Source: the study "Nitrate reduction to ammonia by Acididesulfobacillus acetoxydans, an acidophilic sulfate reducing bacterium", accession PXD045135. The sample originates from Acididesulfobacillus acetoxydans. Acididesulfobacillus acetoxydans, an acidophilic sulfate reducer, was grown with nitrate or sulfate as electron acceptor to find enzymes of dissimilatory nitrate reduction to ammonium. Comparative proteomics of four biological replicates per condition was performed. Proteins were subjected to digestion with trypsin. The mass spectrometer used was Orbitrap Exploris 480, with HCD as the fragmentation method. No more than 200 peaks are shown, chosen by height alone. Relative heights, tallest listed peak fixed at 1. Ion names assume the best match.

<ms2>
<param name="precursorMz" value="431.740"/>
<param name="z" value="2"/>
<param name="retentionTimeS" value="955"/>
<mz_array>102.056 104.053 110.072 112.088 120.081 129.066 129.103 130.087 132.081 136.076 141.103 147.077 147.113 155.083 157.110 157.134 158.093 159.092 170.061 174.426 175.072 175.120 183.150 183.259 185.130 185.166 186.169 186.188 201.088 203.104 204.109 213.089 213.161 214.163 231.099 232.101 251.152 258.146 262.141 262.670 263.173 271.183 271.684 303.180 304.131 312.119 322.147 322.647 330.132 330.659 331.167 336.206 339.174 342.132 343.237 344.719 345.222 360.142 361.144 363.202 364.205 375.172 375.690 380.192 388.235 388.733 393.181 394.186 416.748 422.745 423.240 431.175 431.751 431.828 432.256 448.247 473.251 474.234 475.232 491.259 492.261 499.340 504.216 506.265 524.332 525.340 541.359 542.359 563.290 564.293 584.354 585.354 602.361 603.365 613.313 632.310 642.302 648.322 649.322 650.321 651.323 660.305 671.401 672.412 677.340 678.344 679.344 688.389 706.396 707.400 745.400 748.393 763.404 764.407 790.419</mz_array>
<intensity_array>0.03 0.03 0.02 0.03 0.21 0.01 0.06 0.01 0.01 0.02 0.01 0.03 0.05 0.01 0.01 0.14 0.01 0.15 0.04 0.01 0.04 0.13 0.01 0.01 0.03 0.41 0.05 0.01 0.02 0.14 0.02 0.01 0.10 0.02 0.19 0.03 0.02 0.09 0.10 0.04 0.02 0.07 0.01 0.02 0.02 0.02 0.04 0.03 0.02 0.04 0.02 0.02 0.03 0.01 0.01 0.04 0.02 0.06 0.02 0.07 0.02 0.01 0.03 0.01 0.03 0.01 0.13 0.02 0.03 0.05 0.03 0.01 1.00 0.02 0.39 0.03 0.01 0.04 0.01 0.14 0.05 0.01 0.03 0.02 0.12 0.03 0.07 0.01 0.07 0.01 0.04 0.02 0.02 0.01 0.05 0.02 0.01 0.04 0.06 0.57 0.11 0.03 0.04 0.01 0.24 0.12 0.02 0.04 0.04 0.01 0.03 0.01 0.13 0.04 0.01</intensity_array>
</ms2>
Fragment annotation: imm. M = 104.053, y1-H2O = 129.103, y1-NH3 = 130.087, y1 = 147.113, a2 = 185.166, a2 isotope = 186.169, b2 = 213.161, b2 isotope = 214.163, int(LSG) = 258.146, y2 = 262.141, y3-H2O = 375.172, y3 = 393.181, y3 isotope = 394.186, y4 = 506.265, y5 = 563.290, y5 isotope = 564.293, y6-H2O = 632.310, y6 = 650.321, y6 isotope = 651.323, y7-H2O = 745.400, y7 = 763.404, y7 isotope = 764.407
Leading candidate: VLSGIMDK - high, 99%
Elemental formula: C37H67N9O12S | Explained intensity: 29% | From protein: Phosphoribosylaminoimidazole-succinocarboxamide synthase (purC, A0A8S0W7N9) | Protein positions: 161-168 | Protein's organism: Acididesulfobacillus acetoxydans | Neutral mass: 861.465 Da
Looks chimeric with: ALWQTSR, charge 2, m/z 431.23; its peaks: y1 = 175.120, b2 = 185.130, y3 = 363.202, y4 = 491.259, y5 = 677.340, y6 = 790.419